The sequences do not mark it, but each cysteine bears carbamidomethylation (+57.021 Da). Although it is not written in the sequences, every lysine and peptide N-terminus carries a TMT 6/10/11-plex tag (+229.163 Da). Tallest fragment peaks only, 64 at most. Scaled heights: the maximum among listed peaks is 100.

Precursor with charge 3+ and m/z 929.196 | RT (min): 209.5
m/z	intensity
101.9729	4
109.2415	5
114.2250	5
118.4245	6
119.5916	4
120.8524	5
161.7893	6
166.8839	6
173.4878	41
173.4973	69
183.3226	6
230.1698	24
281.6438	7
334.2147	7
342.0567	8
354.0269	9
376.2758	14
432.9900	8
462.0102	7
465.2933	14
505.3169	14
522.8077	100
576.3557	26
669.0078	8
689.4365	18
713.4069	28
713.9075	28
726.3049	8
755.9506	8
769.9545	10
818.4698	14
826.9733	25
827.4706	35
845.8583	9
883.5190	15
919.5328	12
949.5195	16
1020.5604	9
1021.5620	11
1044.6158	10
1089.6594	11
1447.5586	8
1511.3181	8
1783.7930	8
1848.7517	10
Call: LNKDDPIGNINLAMEIAEK [confident]
Matched intensity: 59% | From protein: Actinin alpha 2 (ACTN2, A0A8D1QD64) | Location: 203-221 | Protein's organism: Sus scrofa | Measured neutral mass: 2784.566 Da
Annotated peaks: 230.1698 whole tag, 376.2758 y1, 465.2933 b4++, 505.3169 y2, 522.8077 b5++, 576.3557 y3, 689.4365 y4, 713.4069 b9++, 713.9075 b9++ 13C, 769.9545 b10++, 818.4698 y5, 826.9733 b11++, 827.4706 b11++ 13C, 883.5190 b12++, 949.5195 y6, 1020.5604 y7, 1021.5620 y7 13C, 1044.6158 b5

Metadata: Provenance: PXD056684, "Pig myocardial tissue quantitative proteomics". The sample originates from Sus scrofa domesticus. The sample: strain: Large White; material: myocardial tissue. Proteins were subjected to digestion with trypsin. Instrument: Orbitrap Fusion, HCD.